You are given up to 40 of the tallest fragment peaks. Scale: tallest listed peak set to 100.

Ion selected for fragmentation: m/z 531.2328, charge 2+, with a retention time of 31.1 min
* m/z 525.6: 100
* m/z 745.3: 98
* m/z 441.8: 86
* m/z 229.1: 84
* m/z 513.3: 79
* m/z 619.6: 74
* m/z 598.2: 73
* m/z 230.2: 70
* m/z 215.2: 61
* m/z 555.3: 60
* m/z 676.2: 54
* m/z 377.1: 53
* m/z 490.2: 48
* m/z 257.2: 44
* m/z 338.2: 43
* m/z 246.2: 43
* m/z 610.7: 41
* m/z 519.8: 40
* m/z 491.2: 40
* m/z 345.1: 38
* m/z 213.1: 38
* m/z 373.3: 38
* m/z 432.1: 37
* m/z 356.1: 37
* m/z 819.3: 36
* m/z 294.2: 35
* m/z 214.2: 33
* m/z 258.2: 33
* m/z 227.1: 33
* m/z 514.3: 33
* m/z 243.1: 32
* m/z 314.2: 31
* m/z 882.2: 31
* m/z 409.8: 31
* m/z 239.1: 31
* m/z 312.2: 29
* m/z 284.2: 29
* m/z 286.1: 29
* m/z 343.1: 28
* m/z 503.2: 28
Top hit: [Gln->pyro-Glu]-QDESELMAR (99%)
Chemical formula: C42H68N12O18S
Theoretical neutral mass: 1060.4495 Da
Matched intensity: 18%
Bond coverage: 6 of 8
Source protein: Chromosome-anchoring protein RacA (racA, P45870)
Location: 102-110
Organism: Bacillus subtilis
Order taken from the database: Q1-D2, A8-R9
Assigned peaks:
* m/z 525.6: 100 unknown
* m/z 745.3: 98 unknown
* m/z 441.8: 86 unknown
* m/z 229.1: 84 unknown
* m/z 513.3: 79 unknown
* m/z 619.6: 74 y5
* m/z 598.2: 73 unknown
* m/z 230.2: 70 unknown
* m/z 215.2: 61 unknown
* m/z 555.3: 60 unknown
* m/z 676.2: 54 unknown
* m/z 377.1: 53 y3
* m/z 490.2: 48 y4
* m/z 257.2: 44 unknown
* m/z 338.2: 43 b3-18
* m/z 246.2: 43 y2
* m/z 610.7: 41 unknown
* m/z 519.8: 40 unknown
* m/z 491.2: 40 unknown
* m/z 345.1: 38 unknown
* m/z 213.1: 38 unknown
* m/z 373.3: 38 unknown
* m/z 432.1: 37 unknown
* m/z 356.1: 37 b3
* m/z 819.3: 36 unknown
* m/z 294.2: 35 unknown
* m/z 214.2: 33 unknown
* m/z 258.2: 33 unknown
* m/z 227.1: 33 b2
* m/z 514.3: 33 unknown
* m/z 243.1: 32 unknown
* m/z 314.2: 31 unknown
* m/z 882.2: 31 unknown
* m/z 409.8: 31 unknown
* m/z 239.1: 31 unknown
* m/z 312.2: 29 unknown
* m/z 284.2: 29 unknown
* m/z 286.1: 29 unknown
* m/z 343.1: 28 unknown
* m/z 503.2: 28 unknown

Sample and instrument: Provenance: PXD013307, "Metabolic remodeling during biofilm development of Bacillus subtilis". Sample species: Bacillus subtilis subsp. subtilis NCIB 3610 = ATCC 6051 = DSM 10. Sample conditions: strain: NCIB 3610; material: pellicle biofilm cells; time: 32 h. Proteins were digested with trypsin. Ions fragmented via HCD. Expect fragment mass errors of up to 0.5 m/z.